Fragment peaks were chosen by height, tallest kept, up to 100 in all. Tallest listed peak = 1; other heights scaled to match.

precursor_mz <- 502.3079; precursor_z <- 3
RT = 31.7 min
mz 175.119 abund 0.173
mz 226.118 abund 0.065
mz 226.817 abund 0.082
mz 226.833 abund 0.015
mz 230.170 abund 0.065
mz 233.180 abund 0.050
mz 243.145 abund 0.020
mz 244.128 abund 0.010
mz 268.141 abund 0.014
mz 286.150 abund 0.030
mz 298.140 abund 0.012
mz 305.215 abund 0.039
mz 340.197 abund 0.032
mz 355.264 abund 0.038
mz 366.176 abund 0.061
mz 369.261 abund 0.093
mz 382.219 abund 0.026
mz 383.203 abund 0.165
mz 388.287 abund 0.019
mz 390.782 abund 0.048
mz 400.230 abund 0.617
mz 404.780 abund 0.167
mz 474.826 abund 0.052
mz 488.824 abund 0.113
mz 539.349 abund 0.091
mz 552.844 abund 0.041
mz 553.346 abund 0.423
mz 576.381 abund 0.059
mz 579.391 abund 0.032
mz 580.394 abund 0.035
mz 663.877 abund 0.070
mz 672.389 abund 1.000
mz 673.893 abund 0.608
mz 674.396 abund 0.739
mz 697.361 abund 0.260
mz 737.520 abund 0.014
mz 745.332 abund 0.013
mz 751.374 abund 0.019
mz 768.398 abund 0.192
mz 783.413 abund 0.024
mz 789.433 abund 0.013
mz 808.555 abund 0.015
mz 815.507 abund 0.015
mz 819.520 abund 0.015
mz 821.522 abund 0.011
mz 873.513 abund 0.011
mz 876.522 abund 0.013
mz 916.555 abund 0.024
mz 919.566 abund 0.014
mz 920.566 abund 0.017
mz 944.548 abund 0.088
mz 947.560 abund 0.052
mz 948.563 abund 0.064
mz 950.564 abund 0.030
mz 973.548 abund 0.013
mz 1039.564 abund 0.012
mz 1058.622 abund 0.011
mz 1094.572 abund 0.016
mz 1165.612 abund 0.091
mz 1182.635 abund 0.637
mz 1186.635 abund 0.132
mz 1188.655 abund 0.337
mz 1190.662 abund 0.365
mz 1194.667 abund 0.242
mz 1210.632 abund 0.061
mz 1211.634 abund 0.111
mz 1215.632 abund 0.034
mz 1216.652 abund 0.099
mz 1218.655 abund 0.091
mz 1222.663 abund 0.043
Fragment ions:
175.119 y1
400.230 y3
697.361 y6
768.398 y7
737.520 b1
369.261 b1²⁺
808.555 b2
404.780 b2²⁺
488.824 b4²⁺
553.346 b5²⁺
286.150 y2-NH3
382.219 y3-H2O
383.203 y3-NH3
751.374 y7-NH3
298.140 int(PAE)
305.215 cleaved tag
Putative peptide: [TMTpro]-K[TMTpro]APAEPQR
Probability: 0.99
Calculated monoisotopic mass: 1503.9019 Da
Share of listed intensity explained: 28%
Measured neutral mass: 1503.902 Da
Residues whose order the peaks leave open: P3-A4, P6-Q7

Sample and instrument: Cleaved with trypsin. Measurements were performed with Orbitrap Fusion Lumos as the instrument.